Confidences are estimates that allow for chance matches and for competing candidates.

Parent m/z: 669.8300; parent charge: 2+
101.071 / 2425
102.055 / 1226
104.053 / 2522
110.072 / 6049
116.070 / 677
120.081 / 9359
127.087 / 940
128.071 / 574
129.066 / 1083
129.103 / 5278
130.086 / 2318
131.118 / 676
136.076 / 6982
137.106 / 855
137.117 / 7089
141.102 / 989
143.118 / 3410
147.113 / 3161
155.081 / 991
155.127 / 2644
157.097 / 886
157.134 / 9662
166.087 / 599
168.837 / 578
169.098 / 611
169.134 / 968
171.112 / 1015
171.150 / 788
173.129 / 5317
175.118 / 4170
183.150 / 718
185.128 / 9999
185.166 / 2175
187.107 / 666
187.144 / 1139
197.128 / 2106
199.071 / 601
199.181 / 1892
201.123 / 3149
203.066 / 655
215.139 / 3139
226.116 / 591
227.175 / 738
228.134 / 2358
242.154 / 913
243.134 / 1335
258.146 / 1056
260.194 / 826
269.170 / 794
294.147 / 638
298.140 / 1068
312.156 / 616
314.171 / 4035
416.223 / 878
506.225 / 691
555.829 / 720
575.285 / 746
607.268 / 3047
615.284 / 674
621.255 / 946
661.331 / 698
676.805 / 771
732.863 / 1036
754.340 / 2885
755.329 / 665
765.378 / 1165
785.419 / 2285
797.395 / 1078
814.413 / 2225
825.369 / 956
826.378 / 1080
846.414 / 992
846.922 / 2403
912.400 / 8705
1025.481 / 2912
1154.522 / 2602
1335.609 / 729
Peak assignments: E immonium at 102.055, F immonium at 120.081, a(2)+ at 157.134, y(1)+ at 175.118, b(2)+ at 185.128, b(3)+ at 314.171, y(4)+ at 506.225, y(5)+ at 607.268, y(6)+ at 754.340, y(7)+ at 825.369, y(8)+ at 912.400, y(9)+ at 1025.481, y(10)+ at 1154.522
First choice: ALEISAFTESDR (near certain)
Calculated monoisotopic mass: 1337.6463 Da
Share of listed intensity explained: 36%
Bond coverage: 8 of 11
Source protein: RNA-binding protein 26 (RBM26, Q5T8P6)
Protein's organism: Homo sapiens
Order not shown by the fragments: A1-L2, E9-D11

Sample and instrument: In terms of species, the sample is from Homo sapiens. Sample conditions: material: formalin-fixed paraffin-embedded tumor tissue; clinical group: diffuse large B-cell lymphoma; mixed: patient tumor and super-SILAC cell line standard; extract: tryptic peptides, strong anion exchange fractionation. Proteins were digested with trypsin. The fragments were produced by HCD.